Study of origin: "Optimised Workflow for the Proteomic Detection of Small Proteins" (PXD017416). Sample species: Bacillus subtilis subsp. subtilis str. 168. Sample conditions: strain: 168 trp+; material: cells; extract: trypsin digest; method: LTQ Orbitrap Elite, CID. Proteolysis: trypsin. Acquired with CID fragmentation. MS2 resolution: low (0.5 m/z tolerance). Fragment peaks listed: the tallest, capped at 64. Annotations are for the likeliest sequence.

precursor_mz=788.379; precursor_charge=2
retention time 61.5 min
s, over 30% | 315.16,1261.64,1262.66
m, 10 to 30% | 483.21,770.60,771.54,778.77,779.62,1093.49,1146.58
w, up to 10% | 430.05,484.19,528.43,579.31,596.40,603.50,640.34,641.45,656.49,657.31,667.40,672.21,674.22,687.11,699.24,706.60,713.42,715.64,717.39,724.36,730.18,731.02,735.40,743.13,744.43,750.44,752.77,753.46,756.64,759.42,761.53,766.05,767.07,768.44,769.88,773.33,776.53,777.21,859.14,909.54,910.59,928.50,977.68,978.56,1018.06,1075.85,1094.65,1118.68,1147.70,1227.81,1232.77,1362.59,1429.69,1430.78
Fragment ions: 315.16 y3, 909.54 y8, 1093.49 y10, 1362.59 y13, 483.21 b4, 596.40 b5, 667.40 b6, 768.44 b7, 928.50 b8, 1146.58 b10, 1261.64 b11, 1429.69 b13, 579.31 b5-NH3, 750.44 b7-H2O, 779.62 precursor-H2O++, 1094.65 y10 isotope, 1147.70 b10 isotope, 1262.66 b11 isotope, 1430.78 b13 isotope
Peptide candidates:
1. (cam)-RPGDIATC(cam)FADPAK [favoured]